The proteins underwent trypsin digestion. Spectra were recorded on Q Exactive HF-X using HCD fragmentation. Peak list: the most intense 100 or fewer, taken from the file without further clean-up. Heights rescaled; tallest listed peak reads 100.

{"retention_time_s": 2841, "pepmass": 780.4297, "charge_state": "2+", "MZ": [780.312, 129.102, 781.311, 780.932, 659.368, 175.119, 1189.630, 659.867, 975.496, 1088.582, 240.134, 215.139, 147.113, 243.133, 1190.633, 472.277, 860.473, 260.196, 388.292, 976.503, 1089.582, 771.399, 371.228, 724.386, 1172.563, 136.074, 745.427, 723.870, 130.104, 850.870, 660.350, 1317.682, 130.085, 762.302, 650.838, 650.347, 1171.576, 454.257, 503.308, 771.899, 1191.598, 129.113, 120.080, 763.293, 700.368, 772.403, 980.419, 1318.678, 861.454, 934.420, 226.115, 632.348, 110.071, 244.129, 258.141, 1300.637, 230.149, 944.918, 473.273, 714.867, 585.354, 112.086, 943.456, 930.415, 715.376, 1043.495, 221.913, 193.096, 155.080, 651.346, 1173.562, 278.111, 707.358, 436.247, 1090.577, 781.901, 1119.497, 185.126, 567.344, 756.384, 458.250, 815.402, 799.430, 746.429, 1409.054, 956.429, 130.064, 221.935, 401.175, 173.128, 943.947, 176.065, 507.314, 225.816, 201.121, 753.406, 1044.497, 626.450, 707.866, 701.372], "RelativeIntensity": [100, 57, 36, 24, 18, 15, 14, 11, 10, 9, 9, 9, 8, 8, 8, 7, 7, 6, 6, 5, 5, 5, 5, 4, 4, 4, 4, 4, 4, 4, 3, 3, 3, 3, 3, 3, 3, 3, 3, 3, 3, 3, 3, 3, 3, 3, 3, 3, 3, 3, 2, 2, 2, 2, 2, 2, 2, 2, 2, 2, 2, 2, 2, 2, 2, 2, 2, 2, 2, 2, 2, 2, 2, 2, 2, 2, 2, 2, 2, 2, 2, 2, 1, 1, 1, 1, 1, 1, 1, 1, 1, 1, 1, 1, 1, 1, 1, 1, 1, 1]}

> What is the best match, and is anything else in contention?
* LEKTIDDLEDKLK (99%)

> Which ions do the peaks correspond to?
129.102 y1-H2O+; 130.085 y1-NH3+; 147.113 y1+; 215.139 a2+; 243.133 b2+; 260.196 y2+; 371.228 b3+; 388.292 y3+; 472.277 b4+; 567.344 b5-H2O+; 585.354 b5+; 650.838 b11++; 659.368 y11++; 659.867 y11++ isotope; 860.473 y7+; 975.496 y8+; 976.503 y8+ isotope; 1088.582 y9+; 1089.582 y9+ isotope; 1090.577 y9+ 2nd isotope; 1172.563 b10+; 1173.562 b10+ isotope; 1189.630 y10+; 1190.633 y10+ isotope

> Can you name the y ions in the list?
y1, y2, y3, y7, y8, y9, y10 and y11.

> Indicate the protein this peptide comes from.
Isoform 2 of Tropomyosin alpha-3 chain (TPM3, P06753-2), residues 213 to 225.